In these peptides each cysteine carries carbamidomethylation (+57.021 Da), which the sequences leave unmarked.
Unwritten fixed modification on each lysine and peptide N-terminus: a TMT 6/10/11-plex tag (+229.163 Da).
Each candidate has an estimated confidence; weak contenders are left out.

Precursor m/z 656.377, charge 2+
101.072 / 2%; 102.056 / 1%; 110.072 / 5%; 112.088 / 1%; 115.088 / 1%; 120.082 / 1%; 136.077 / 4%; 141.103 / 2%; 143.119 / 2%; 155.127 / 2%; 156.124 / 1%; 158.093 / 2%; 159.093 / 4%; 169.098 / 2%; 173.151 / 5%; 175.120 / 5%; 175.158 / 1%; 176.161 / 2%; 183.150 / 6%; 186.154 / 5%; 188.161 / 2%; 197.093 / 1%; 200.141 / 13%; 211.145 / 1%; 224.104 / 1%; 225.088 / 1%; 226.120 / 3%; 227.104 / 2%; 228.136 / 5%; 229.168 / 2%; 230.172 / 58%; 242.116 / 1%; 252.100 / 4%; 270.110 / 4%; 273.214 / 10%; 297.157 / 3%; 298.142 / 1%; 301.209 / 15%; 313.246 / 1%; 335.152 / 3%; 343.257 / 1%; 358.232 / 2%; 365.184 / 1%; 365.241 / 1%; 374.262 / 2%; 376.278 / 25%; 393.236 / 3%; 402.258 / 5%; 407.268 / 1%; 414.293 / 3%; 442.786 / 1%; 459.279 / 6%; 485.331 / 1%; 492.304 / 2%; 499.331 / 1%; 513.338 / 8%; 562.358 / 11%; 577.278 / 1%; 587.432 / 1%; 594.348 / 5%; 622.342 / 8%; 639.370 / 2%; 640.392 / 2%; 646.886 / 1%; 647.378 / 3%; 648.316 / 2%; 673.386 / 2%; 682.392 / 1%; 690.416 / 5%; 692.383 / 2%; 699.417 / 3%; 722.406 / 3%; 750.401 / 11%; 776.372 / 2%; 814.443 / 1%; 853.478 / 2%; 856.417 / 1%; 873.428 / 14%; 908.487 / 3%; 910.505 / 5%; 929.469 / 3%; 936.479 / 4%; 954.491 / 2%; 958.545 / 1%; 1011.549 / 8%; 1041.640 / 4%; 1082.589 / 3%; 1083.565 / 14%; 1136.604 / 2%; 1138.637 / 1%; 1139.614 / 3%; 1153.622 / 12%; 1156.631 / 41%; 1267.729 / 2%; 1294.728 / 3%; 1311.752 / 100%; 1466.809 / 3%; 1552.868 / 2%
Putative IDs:
1) ATGYQWK (0.99)
Mods: only the fixed ones
Chemical formula: C56[13C]8H96N12[15N]2O15
Intensity explained: 55%
Bond coverage: 6 of 6
Protein's organism: Cupriavidus necator
Ions assigned:
| m/z | ion |
|---|---|
| 376.28 | y1 |
| 562.36 | y2 |
| 690.42 | y3 |
| 853.48 | y4 |
| 910.51 | y5 |
| 1011.55 | y6 |
| 301.21 | b1 |
| 402.26 | b2 |
| 459.28 | b3 |
| 622.34 | b4 |
| 750.40 | b5 |
| 936.48 | b6 |
| 673.39 | y3-NH3 |
| 273.21 | a1 |
| 374.26 | a2 |
| 594.35 | a4 |
| 722.41 | a5 |
| 908.49 | a6 |
| 647.38 | prec-H2O 2+ |
| 1311.75 | prec |
| 101.07 | Imm-Q |
| 136.08 | Imm-Y |
| 159.09 | Imm-W |
| 230.17 | intact tag |

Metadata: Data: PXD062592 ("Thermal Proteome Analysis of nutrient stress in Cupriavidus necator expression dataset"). The biological material was derived from Cupriavidus necator H16. Sample details: strain: H16; material: cells. The digestion used trypsin. For these measurements the instrument was Q Exactive. The software merged each recognised isotope cluster into one peak at charge 1.